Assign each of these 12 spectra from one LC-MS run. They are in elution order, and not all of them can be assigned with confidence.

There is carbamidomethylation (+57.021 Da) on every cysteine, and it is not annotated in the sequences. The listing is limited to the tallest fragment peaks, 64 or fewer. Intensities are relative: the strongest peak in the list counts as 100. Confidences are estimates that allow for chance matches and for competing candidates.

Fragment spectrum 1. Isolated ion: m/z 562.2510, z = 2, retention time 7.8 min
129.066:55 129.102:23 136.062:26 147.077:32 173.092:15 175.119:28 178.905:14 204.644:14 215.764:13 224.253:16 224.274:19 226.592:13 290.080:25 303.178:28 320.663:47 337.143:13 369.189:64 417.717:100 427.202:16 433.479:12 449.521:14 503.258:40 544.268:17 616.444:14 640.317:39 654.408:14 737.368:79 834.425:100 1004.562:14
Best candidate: ECPPHAEQR
Probability: 99%
Could also be: n/a
Monoisotopic mass: 1122.4876 Da | Precursor mass error: -0.2 ppm | Residues the ladder does not order: E1-C2, A6-E7
Ions assigned:
| m/z | ion |
|---|---|
| 834.425 | y7 |
| 417.717 | y7^2 |
| 737.368 | y6 |
| 369.189 | y6^2 |
| 320.663 | y5^2 |
| 503.258 | y4 |
| 640.317 | y5 |
| 175.119 | y1 |
| 303.178 | y2 |
| 290.080 | b2 |

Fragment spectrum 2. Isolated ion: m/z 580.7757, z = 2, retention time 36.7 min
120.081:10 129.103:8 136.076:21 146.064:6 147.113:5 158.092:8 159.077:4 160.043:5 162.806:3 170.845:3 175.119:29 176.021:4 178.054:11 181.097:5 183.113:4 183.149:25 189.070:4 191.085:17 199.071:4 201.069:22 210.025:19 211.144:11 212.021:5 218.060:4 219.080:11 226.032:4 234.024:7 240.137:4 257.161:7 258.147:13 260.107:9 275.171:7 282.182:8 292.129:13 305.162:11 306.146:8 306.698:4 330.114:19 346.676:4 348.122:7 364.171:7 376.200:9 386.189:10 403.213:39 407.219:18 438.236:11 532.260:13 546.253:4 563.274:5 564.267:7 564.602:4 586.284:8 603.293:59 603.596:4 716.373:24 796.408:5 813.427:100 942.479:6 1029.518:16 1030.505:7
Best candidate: MSEPIAEPMR
Probability: 99%
Could also be: n/a
Monoisotopic mass: 1159.5366 Da | Precursor mass error: +0.2 ppm | Residues the ladder does not order: P8-M9
Ions assigned:
| m/z | ion |
|---|---|
| 813.427 | y7 |
| 603.293 | y5 |
| 403.213 | y3 |
| 175.119 | y1 |
| 183.149 | internal-PI-28 |
| 716.373 | y6 |
| 201.069 | b2-18 |
| 330.114 | b3-18 |
| 407.219 | y7^2 |
| 191.085 | a2 |
| 1029.518 | y9 |
| 532.260 | y4 |
| 219.080 | b2 |
| 211.144 | internal-PI |
| 386.189 | y3-17 |
| 158.092 | y1-17 |
| 282.182 | internal-PIA |
| 348.122 | b3 |
| 942.479 | y8 |
| 796.408 | y7-17 |

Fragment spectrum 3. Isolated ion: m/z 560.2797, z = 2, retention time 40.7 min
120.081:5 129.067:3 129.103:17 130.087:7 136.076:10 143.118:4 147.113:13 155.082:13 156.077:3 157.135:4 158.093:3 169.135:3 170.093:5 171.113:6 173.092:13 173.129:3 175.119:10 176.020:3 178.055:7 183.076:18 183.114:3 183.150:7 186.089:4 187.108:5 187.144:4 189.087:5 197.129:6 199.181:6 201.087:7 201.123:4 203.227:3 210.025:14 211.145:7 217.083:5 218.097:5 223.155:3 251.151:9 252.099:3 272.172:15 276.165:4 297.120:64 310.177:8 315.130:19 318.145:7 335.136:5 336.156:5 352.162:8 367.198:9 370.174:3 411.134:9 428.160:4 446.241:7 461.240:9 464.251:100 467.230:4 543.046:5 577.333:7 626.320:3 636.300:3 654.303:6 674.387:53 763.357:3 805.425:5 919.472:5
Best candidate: EANMPLPGYK
Probability: 99%
Could also be: n/a
Monoisotopic mass: 1118.5430 Da | Precursor mass error: +1.6 ppm | Residues the ladder does not order: E1-A2
Ions assigned:
| m/z | ion |
|---|---|
| 464.251 | y4 |
| 297.120 | b3-18 |
| 674.387 | y6 |
| 315.130 | b3 |
| 183.076 | b2-18 |
| 129.103 | y1-18 |
| 147.113 | y1 |
| 155.082 | internal-PG |
| 173.092 | a2 |
| 136.076 | immonium Y |
| 367.198 | y3 |
| 310.177 | y2 |
| 577.333 | y5 |
| 211.145 | internal-PL |
| 201.087 | b2 |
| 446.241 | y4-18 |
| 130.087 | y1-17 |
| 183.150 | internal-PL-28 |
| 318.145 | internal-PGY |
| 805.425 | y7 |
| 919.472 | y8 |
| 186.089 | internal-AN |
| 428.160 | b4-18 |
| 158.093 | internal-AN-28 |

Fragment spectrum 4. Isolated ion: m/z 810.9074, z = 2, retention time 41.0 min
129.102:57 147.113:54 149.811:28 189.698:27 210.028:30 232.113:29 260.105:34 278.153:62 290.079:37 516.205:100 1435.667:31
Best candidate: REDDKLVVECVMK
Probability: 90%
Could also be: n/a
Monoisotopic mass: 1619.8011 Da | Precursor mass error: -0.5 ppm | Residues the ladder does not order: R1-D4, K5-V11
Ions assigned:
| m/z | ion |
|---|---|
| 516.205 | b4 |
| 278.153 | y2 |
| 129.102 | y1-18 |
| 147.113 | y1 |
| 290.079 | internal-EC |
| 260.105 | internal-CV |
| 232.113 | internal-CV-28 |

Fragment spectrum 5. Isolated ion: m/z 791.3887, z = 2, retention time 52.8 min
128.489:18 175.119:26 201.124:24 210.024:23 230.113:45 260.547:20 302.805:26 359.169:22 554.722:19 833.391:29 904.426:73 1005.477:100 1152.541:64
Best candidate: LSTQFTAANELACR
Probability: 90%
Could also be: n/a
Monoisotopic mass: 1580.7617 Da | Precursor mass error: +0.7 ppm | Residues the ladder does not order: L1-S2, T3-Q4, A8-C13
Ions assigned:
| m/z | ion |
|---|---|
| 1005.477 | y9 |
| 904.426 | y8 |
| 1152.541 | y10 |
| 230.113 | internal-TQ |
| 833.391 | y7 |
| 175.119 | y1 |
| 201.124 | b2 |

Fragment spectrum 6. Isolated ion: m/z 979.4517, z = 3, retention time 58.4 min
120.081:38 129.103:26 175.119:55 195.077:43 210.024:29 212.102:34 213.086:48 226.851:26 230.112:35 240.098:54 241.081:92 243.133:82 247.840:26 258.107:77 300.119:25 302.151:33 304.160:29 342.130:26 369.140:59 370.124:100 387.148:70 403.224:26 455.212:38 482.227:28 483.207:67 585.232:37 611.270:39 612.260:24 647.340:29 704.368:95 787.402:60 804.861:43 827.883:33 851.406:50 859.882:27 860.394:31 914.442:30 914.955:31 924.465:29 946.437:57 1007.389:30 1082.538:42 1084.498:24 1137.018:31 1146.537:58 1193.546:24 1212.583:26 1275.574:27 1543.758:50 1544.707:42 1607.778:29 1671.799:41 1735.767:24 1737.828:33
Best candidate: QEELESTEVGVQGGAFEGTHM[Oxidation]GPFVER
Probability: 90%
Could also be: n/a
Monoisotopic mass: 2935.3294 Da | Precursor mass error: +1.3 ppm | Residues the ladder does not order: Q1-E2, L4-V9, G10-V11, Q12-F16, G18-H20, P23-F24
Ions assigned:
| m/z | ion |
|---|---|
| 370.124 | b3-17 |
| 704.368 | y6 |
| 241.081 | b2-17 |
| 243.133 | internal-EL |
| 258.107 | b2 |
| 387.148 | b3 |
| 483.207 | b4-17 |
| 787.402 | y7-64 |
| 369.140 | b3-18 |
| 1146.537 | y10 |
| 946.437 | y18^2 |
| 175.119 | y1 |
| 240.098 | b2-18 |
| 851.406 | y7 |
| 1082.538 | y10-64 |
| 611.270 | b5-18 |
| 120.081 | immonium F |
| 230.112 | a2 |
| 914.442 | y18-64^2 |
| 647.340 | y5 |
| 924.465 | y8-64 |
| 304.160 | y2 |
| 482.227 | b4-18 |
| 859.882 | y16-17^2 |
| 1275.574 | y11 |
| 403.224 | y3 |
| 1735.767 | y16 |

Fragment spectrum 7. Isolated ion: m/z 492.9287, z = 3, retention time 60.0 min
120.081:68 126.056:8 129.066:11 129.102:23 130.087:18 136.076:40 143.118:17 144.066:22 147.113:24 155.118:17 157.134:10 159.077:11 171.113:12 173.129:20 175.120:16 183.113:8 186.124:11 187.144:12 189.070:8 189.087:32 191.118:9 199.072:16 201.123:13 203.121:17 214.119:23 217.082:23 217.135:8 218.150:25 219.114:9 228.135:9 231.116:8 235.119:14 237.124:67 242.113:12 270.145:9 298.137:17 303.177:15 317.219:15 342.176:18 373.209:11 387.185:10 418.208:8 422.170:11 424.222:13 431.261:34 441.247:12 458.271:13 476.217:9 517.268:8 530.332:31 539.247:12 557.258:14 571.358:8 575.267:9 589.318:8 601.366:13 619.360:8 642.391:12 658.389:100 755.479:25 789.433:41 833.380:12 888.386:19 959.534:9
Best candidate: DTVTTGLMGAVNVAK
Probability: 99%
Could also be: n/a
Monoisotopic mass: 1475.7654 Da | Precursor mass error: -0.7 ppm | Residues the ladder does not order: D1-T2, V3-T5
Ions assigned:
| m/z | ion |
|---|---|
| 658.389 | y7 |
| 789.433 | y8 |
| 431.261 | y4 |
| 189.087 | a2 |
| 530.332 | y5 |
| 218.150 | y2 |
| 147.113 | y1 |
| 217.082 | b2 |
| 129.102 | y1-18 |
| 342.176 | internal-GAVN |
| 130.087 | y1-17 |
| 298.137 | b3-18 |
| 199.072 | b2-18 |
| 317.219 | y3 |
| 557.258 | b6-18 |
| 601.366 | y6 |
| 201.123 | y2-17 |
| 373.209 | internal-TTGL |
| 228.135 | internal-GAV |
| 959.534 | y10 |
| 575.267 | b6 |

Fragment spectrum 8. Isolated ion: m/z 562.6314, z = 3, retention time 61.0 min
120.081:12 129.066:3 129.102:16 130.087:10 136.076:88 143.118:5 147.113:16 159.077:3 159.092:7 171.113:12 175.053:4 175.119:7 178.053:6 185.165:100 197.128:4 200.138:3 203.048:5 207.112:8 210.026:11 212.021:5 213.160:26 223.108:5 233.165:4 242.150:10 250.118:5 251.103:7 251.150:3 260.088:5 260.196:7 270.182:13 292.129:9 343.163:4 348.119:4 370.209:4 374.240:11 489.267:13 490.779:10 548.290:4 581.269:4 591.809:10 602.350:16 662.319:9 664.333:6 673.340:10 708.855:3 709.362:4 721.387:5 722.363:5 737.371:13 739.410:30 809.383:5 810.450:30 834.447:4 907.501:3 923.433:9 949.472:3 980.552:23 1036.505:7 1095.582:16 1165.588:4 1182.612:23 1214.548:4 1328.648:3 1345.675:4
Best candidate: LVGAHSPCYGRLEVK
Probability: 90%
Could also be: n/a
Monoisotopic mass: 1684.8719 Da | Precursor mass error: +0.3 ppm | Residues the ladder does not order: L1-V2, H5-V14
Ions assigned:
| m/z | ion |
|---|---|
| 185.165 | a2 |
| 136.076 | immonium Y |
| 213.160 | b2 |
| 129.102 | y1-18 |
| 147.113 | y1 |
| 270.182 | b3 |
| 737.371 | y13^2 |
| 673.340 | y11^2 |
| 130.087 | y1-17 |
| 664.333 | y11-18^2 |
| 1345.675 | y11 |
| 709.362 | y12^2 iso1 |
| 708.855 | y12^2 |
| 129.066 | internal-GA |
| 1328.648 | y11-17 |

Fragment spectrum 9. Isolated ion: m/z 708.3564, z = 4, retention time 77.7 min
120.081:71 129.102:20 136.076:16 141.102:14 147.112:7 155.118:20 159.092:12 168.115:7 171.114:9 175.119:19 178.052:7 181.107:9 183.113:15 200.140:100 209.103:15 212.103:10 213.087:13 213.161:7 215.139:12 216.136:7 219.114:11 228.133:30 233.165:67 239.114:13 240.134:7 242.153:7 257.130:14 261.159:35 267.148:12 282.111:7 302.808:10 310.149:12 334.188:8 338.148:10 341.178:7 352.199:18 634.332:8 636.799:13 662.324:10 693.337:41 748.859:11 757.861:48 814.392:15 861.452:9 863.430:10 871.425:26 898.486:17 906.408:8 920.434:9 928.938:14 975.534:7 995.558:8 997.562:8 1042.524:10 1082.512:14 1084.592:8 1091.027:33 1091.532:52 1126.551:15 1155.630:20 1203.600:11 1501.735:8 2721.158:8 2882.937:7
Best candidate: NIITHAPNLDNIELYWNSYNNRR
Probability: 99%
Could also be: n/a
Monoisotopic mass: 2829.3947 Da | Precursor mass error: +0.6 ppm | Residues the ladder does not order: N1-I2, I3-H5, P7-N8, Y15-R22
Ions assigned:
| m/z | ion |
|---|---|
| 200.140 | a2 |
| 1091.532 | y8-18 |
| 757.861 | y11^2 |
| 693.337 | y10^2 |
| 1091.027 | y17^2 |
| 228.133 | b2 |
| 871.425 | y13^2 |
| 175.119 | y1 |
| 352.199 | internal-ITH |
| 136.076 | immonium Y |
| 209.103 | internal-HA |
| 814.392 | y12^2 |
| 1126.551 | y18^2 |
| 1082.512 | y17-17^2 |
| 928.938 | y14^2 |
| 636.799 | y9^2 |
| 239.114 | internal-TH |
| 159.092 | immonium W |
| 310.149 | internal-THA |
| 215.139 | internal-IT |
| 1203.600 | b11 |
| 748.859 | y11-18^2 |
| 212.103 | internal-PN |
| 920.434 | y14-17^2 |
| 181.107 | internal-HA-28 |
| 861.452 | b8 |
| 906.408 | y7-17 |
| 334.188 | internal-ITH-18 |

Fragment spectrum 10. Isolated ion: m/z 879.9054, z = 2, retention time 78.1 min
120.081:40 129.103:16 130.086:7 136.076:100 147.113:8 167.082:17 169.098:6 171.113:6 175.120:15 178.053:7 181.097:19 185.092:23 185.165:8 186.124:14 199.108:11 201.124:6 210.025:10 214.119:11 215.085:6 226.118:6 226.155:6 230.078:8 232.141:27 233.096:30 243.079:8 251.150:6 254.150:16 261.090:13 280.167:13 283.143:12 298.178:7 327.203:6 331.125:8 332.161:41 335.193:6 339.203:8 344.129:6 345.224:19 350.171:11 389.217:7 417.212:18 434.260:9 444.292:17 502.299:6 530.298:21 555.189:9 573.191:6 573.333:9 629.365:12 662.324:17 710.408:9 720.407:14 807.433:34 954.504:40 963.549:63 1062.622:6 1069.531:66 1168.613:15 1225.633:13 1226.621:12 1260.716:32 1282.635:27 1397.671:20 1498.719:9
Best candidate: EMTDGGVDFSFEVIGR
Probability: 99%
Could also be: n/a
Monoisotopic mass: 1757.7931 Da | Precursor mass error: +1.8 ppm | Residues the ladder does not order: E1-M2
Ions assigned:
| m/z | ion |
|---|---|
| 1069.531 | y9 |
| 954.504 | y8 |
| 120.081 | immonium F |
| 807.433 | y7 |
| 233.096 | a2 |
| 1282.635 | y12 |
| 232.141 | y2 |
| 1397.671 | y13 |
| 345.224 | y3 |
| 444.292 | y4 |
| 175.120 | y1 |
| 1168.613 | y10 |
| 720.407 | y6 |
| 1225.633 | y11 |
| 261.090 | b2 |
| 214.119 | internal-GGV |
| 573.333 | y5 |
| 1498.719 | y14 |
| 243.079 | b2-18 |
| 331.125 | internal-TDGG |
| 230.078 | internal-DGG |
| 344.129 | b3-18 |
| 573.191 | b6-18 |

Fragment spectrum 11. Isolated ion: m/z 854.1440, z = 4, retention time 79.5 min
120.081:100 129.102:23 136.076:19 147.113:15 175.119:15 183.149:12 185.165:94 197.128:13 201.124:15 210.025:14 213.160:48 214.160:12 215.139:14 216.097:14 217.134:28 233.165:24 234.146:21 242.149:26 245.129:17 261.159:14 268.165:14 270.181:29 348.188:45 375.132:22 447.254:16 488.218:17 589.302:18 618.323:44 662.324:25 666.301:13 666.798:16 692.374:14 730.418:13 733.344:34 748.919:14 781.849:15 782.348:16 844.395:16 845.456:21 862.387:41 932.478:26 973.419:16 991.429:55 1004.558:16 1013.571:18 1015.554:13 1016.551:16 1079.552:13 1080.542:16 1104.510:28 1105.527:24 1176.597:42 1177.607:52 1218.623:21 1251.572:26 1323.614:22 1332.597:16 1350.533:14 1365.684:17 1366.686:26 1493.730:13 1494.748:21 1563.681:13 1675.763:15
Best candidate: IVTNYFSAHDNDANLQMDIFLEEDGNVNSK
Probability: 90%
Could also be: n/a
Monoisotopic mass: 3412.5518 Da | Precursor mass error: -1.4 ppm | Residues the ladder does not order: I1-V2, T3-N14, Q16-I19, G25-N26
Ions assigned:
| m/z | ion |
|---|---|
| 120.081 | immonium F |
| 185.165 | a2 |
| 991.429 | y9 |
| 213.160 | b2 |
| 348.188 | y3 |
| 618.323 | y6 |
| 862.387 | y8 |
| 733.344 | y7 |
| 1104.510 | y10 |
| 242.149 | internal-LQ |
| 1251.572 | y11 |
| 233.165 | internal-IF-28 |
| 129.102 | y1-18 |
| 375.132 | internal-QMD |
| 234.146 | y2 |
| 136.076 | immonium Y |
| 488.218 | internal-LQMD |
| 782.348 | b14^2 iso1 |
| 447.254 | y4 |
| 1332.597 | b23-17^2 |
| 973.419 | y9-18 |
| 147.113 | y1 |
| 781.849 | b14^2 |
| 1675.763 | b15 |
| 201.124 | internal-VT |
| 216.097 | internal-TN |
| 261.159 | internal-IF |

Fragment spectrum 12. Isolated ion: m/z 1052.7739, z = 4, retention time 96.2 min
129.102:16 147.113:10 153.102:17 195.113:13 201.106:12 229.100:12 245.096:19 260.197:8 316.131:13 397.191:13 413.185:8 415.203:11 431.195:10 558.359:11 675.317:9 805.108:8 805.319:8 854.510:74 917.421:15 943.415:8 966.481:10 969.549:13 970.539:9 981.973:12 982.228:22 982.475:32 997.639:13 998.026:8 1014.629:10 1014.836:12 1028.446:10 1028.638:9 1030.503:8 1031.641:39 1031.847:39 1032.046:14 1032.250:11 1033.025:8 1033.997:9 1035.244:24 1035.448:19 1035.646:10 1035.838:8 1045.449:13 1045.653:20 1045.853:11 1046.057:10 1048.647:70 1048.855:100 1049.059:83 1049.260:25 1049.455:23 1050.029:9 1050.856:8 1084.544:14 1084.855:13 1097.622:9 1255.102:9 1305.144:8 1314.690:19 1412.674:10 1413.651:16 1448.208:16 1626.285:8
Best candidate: LGIPMSVLM[Oxidation]GANIASEVADEKFCETTIGCKDPAQGQLLK
Probability: 55%
Could also be: LGIPM[Oxidation]SVLMGANIASEVADEKFCETTIGCKDPAQGQLLK (35%)
Localization is not certain.
Ions assigned (best match):
| m/z | ion |
|---|---|
| 854.510 | y8 |
| 982.475 | y36^4 iso2 |
| 982.228 | y36^4 iso1 |
| 1314.690 | y12 |
| 153.102 | b2-18 |
| 1448.208 | y26^2 |
| 129.102 | y1-18 |
| 969.549 | y9 |
| 981.973 | y36^4 |
| 558.359 | y5 |
| 147.113 | y1 |
| 1412.674 | y25^2 |
| 1097.622 | y10 |
| 1255.102 | y22^2 |
| 260.197 | y2 |

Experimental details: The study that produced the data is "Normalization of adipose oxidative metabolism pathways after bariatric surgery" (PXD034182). Taxon: Homo sapiens. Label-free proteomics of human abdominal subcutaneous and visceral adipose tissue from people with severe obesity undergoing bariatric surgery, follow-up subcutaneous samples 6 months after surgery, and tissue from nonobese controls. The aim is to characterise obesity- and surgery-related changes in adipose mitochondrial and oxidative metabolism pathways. Experimental condition: material: subcutaneous abdominal adipose tissue; clinical group: morbid obesity; time: baseline (at surgery). The proteins were cleaved with trypsin. Tandem mass spectra were obtained on Q Exactive HF by means of HCD fragmentation.